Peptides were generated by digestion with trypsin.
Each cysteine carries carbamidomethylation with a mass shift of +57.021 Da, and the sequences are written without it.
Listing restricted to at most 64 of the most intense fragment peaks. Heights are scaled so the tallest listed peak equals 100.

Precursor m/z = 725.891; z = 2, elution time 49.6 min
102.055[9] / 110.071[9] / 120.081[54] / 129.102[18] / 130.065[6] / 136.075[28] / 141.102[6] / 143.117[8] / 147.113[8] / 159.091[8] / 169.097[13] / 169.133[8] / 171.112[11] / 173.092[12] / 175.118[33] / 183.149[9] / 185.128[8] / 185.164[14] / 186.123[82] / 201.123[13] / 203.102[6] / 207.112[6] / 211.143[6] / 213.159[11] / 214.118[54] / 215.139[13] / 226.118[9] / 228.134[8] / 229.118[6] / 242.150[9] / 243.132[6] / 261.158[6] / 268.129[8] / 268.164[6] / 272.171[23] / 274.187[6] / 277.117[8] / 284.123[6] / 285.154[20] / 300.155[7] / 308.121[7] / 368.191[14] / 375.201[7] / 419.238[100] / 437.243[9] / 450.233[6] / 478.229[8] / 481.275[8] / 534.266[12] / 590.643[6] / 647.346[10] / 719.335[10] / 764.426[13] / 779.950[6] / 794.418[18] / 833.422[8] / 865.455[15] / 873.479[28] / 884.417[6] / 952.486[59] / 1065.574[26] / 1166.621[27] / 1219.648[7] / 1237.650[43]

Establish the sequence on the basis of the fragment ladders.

The precursor's neutral mass is 1449.767 Da, given m/z 725.891 and charge 2+.

y series read C-terminus first; origin at water plus a proton (19.018):
y1 175.118: +156.100 = R
y3 419.238: +244.120 = a gap that fits F + P, or L/I + M (order open)
y4 534.266: +115.028 = D
y5 647.346: +113.080 = L/I
y6 794.418: +147.072 = F
y7 865.455: +71.037 = A
y8 952.486: +87.031 = S
y9 1065.574: +113.088 = L/I
y10 1166.621: +101.047 = T
y11 1237.650: +71.029 = A
Last y ion to whole peptide (MH+): 213.12 = a gap that fits G + R, or N + V (order open)

Reading from the N-terminal end, the b series starts at a proton (1.007):
b2 214.118: +213.111 = a gap that fits G + R, or N + V (order open)
b3 285.154: +71.036 = A

Together the steps give [213.111 Da]ATLSAFLD[244.120 Da]R, with each open stretch written as its mass. Any L could be I.

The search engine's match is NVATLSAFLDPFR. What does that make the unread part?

213.111: NV, 213.111 by calculation
244.120: PF, 244.121 by calculation
Whole peptide: calculated 1449.762 Da, measured 1449.767.

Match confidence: 0.99
Ion assignments: 175.118 (y(1) +R); 419.238 (y(3) +PF); 534.266 (y(4) +D); 647.346 (y(5) +L); 794.418 (y(6) +F); 865.455 (y(7) +A); 952.486 (y(8) +S); 1065.574 (y(9) +L); 1166.621 (y(10) +T); 1237.650 (y(11) +A); 214.118 (b(2) +NV); 285.154 (b(3) +A); 1219.648 (y(11)-H2O); 268.129 (b(3)-NH3); 368.191 (b(4)-H2O); 481.275 (b(5)-H2O); 186.123 (a(2)); 143.117 (internal VA-CO); 171.112 (internal VA); 173.092 (internal AT); 201.123 (internal LS); 215.139 (internal TL); 229.118 (internal LD); 261.158 (internal FL); 120.081 (immonium F)